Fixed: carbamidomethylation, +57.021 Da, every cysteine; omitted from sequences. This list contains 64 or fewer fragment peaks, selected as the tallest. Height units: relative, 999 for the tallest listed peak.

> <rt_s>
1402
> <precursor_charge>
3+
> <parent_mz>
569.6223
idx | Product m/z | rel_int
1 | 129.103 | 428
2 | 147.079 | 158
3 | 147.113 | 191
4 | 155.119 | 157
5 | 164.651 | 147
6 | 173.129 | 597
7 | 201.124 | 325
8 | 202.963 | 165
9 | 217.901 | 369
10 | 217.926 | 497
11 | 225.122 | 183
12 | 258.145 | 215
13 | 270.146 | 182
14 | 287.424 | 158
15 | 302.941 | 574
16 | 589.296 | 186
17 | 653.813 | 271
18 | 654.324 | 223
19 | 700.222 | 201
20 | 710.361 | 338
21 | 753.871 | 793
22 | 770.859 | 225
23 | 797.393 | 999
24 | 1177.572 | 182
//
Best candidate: LSSLENSSNKNEKEK
Conf.: 90%
Theoretical neutral mass: 1705.8483 Da; Intensity explained: 61%; Bond coverage: 6 of 14; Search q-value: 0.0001
Ions assigned:
* 147.113 = y1
* 1177.572 = y10
* 589.296 = y10++
* 653.813 = y11++
* 710.361 = y12++
* 753.871 = y13++
* 797.393 = y14++
* 201.124 = b2
* 129.103 = y1-H2O
* 258.145 = y2-H2O
* 270.146 = b3-H2O
* 173.129 = a2

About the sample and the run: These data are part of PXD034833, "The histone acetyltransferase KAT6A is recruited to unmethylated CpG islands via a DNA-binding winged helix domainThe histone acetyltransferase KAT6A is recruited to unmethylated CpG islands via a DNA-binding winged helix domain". The sample derives from Homo sapiens. Recorded for this sample: strain: HEK293; material: cells; extract: FLAG immunoprecipitation. Protease: trypsin. Note that the data were acquired on Q Exactive HF with HCD fragmentation.